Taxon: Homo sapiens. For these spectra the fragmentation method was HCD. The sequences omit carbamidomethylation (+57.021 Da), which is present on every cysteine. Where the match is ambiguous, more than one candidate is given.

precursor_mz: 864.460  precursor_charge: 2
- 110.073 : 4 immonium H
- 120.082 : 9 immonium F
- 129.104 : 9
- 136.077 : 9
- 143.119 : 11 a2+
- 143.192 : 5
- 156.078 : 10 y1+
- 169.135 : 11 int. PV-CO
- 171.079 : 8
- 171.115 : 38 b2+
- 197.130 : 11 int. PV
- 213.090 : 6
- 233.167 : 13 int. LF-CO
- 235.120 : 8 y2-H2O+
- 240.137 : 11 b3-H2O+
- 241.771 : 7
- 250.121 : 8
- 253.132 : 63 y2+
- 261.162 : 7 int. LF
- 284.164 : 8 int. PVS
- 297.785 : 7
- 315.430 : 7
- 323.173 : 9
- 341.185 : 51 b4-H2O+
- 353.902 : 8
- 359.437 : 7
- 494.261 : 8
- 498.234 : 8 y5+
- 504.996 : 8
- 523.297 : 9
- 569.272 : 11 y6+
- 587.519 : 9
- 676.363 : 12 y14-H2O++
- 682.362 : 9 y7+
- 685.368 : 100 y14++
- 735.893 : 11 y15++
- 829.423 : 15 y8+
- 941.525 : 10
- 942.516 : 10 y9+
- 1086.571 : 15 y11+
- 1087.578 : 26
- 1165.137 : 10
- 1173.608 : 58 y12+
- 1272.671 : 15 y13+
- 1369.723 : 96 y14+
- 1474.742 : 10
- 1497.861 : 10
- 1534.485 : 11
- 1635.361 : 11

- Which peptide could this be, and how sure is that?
  VASTPVSGSLFLASSAPH [99%]

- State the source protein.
  Fc receptor-like protein 5 (FCRL5, Q96RD9), residues 959 to 976.